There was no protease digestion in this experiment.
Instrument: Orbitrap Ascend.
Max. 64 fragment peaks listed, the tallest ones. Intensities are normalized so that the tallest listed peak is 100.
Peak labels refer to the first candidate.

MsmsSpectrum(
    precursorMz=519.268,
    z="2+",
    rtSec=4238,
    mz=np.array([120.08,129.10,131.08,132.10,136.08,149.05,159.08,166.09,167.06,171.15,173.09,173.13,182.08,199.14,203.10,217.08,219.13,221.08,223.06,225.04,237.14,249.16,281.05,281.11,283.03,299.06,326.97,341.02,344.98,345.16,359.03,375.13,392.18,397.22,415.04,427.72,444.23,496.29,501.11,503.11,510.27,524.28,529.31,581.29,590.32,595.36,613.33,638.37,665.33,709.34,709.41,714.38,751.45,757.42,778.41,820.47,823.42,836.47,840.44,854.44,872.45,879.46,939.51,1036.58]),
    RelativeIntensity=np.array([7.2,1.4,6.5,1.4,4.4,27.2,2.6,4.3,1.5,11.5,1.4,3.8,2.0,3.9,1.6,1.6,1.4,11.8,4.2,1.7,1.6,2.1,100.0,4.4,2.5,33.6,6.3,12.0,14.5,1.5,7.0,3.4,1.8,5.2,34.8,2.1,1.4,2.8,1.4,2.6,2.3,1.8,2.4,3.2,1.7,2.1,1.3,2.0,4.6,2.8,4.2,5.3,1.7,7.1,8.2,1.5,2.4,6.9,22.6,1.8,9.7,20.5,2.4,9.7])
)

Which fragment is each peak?
120.08: F immonium; 131.08: a2; 159.08: b2; 166.09: y1; 281.11: y2; 427.72: b8-H2O 2+; 510.27: parent-H2O 2+; 529.31: b5; 665.33: y5; 757.42: b7; 778.41: y6; 854.44: b8-H2O; 872.45: b8; 879.46: y7

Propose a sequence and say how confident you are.
SATLRVEDF 99%
Likely also present: VVMNVVHQL/2 at m/z 519.79, with 132.10: y1; 199.14: b2; 397.22: y3; 444.23: b4; 496.29: y4; 595.36: y5; 840.44: y7; 939.51: y8